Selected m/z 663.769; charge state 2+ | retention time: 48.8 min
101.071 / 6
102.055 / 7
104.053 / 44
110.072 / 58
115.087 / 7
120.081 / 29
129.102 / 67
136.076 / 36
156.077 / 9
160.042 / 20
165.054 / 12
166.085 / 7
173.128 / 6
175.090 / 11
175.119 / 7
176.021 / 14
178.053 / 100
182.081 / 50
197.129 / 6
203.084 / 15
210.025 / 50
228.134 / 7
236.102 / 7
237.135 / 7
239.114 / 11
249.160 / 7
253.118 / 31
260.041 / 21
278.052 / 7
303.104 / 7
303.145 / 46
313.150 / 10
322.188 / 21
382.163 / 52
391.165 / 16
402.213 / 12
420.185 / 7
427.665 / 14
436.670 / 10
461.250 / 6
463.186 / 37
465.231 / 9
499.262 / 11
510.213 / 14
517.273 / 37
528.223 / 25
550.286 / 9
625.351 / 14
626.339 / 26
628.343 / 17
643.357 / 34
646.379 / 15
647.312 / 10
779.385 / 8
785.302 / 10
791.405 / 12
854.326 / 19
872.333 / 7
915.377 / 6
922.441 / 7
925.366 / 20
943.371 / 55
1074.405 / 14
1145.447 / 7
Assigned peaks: 104.053: imm M | 110.072: imm H | 136.076: imm Y | 182.081: y1 | 239.114: b2 | 253.118: y2 | 391.165: int(TMAS) | 427.665: b8-H2O 2+ | 436.670: b8 2+ | 463.186: b9-H2O 2+ | 510.213: b5-H2O | 528.223: b5 | 785.302: b7 | 854.326: b8-H2O | 872.333: b8 | 915.377: a9 | 925.366: b9-H2O | 943.371: b9 | 1074.405: b10 | 1145.447: b11
Peptide: HTMASPC(+57.02)SAMAY - 99%
Modified residues: carbamidomethylation on C7; Chemical formula: C54H83N15O18S3; Matched intensity: 38%; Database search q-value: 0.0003

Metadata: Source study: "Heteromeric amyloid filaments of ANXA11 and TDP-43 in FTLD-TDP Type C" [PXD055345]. Sample: Homo sapiens. Experimental condition: material: prefrontal cortex, sarkosyl-insoluble filament extract; clinical group: FTLD-TDP type C; extract: sarkosyl-insoluble, chymotrypsin digest; fraction: 3. Digestion protease: chymotrypsin. Instrument and fragmentation method: Q Exactive Plus, HCD.